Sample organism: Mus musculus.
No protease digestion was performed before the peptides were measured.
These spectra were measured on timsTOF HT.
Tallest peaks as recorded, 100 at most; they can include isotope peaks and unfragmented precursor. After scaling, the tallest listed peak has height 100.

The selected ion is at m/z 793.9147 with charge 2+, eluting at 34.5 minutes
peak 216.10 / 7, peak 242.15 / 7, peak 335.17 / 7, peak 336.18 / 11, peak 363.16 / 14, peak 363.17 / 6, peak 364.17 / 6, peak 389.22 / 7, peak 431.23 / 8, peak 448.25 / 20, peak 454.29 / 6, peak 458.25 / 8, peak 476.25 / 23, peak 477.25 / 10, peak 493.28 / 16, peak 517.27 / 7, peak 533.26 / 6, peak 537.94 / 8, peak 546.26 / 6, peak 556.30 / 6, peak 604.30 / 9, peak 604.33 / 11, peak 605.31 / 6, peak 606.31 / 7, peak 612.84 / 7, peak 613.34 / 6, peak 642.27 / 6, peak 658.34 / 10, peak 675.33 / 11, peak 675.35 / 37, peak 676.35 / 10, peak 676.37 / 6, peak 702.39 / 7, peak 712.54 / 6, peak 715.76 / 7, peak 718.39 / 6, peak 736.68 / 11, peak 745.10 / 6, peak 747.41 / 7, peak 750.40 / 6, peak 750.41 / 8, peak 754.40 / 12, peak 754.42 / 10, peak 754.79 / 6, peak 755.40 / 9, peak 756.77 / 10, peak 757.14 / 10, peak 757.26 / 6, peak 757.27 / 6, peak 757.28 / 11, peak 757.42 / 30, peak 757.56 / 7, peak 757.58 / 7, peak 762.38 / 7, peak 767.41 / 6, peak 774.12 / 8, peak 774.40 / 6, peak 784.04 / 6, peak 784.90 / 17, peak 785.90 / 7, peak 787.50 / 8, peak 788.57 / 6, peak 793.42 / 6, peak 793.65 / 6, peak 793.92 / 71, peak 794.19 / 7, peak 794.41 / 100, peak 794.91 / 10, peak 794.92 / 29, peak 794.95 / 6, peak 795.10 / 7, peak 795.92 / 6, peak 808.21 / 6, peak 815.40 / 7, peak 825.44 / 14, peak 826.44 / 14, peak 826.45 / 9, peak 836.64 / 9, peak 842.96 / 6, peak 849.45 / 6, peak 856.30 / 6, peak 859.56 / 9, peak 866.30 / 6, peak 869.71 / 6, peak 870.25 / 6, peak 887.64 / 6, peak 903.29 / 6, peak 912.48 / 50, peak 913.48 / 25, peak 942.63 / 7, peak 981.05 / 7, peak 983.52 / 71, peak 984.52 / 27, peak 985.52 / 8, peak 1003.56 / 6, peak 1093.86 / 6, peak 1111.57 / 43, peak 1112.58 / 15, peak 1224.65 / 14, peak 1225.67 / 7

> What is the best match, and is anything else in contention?
SAGFLQASASDVVVVH (99%)

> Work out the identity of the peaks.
{"216.10": "b3", "363.16": "b4", "389.22": "internal-FLQ", "448.25": "a5", "458.25": "b5-H2O", "476.25": "b5", "556.30": "y11²⁺", "604.30": "b6", "604.33": "y12-NH3²⁺", "605.31": "b6+i", "612.84": "y12²⁺", "613.34": "y12²⁺+i", "675.35": "b7", "676.35": "b7+i", "750.40": "y15²⁺", "754.40": "y7", "755.40": "y7+i", "762.38": "b8", "784.90": "p-H2O²⁺", "793.92": "p²⁺", "794.41": "p²⁺+i", "794.91": "p²⁺+2i", "815.40": "b9-H2O", "825.44": "y8", "826.45": "y8+i", "912.48": "y9", "913.48": "y9+i", "983.52": "y10", "984.52": "y10+i", "985.52": "y10+2i", "1111.57": "y11", "1112.58": "y11+i", "1224.65": "y12", "1225.67": "y12+i"}